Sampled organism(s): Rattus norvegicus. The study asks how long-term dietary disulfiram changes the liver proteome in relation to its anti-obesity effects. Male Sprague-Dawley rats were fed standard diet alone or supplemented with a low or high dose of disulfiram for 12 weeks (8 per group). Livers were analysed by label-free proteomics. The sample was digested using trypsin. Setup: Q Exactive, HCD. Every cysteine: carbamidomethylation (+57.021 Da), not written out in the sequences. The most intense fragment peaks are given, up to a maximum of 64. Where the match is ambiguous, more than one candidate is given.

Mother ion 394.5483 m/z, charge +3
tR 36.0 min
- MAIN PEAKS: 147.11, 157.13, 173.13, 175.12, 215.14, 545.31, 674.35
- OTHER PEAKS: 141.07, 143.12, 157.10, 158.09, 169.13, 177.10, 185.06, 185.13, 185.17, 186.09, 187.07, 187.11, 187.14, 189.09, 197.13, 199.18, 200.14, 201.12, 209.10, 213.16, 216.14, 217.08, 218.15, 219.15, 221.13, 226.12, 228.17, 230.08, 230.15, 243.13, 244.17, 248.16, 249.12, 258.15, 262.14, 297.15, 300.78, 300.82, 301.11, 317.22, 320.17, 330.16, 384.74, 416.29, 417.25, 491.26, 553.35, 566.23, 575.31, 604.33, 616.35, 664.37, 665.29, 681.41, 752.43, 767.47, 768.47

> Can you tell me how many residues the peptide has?
A total of 11 residues.

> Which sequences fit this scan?
1) SLDNAQHVVAK (prob. 0.99)

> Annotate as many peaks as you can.
147.11: y1, 173.13: a2, 200.14: y2-H2O, 201.12: b2, 218.15: y2, 317.22: y3, 416.29: y4, 491.26: y9(2+), 553.35: y5, 664.37: y6-NH3, 681.41: y6

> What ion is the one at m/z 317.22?
m/z 317.22 is identified as y3, representing the last 3 residues (VAK), charge 1+.

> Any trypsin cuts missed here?
None present.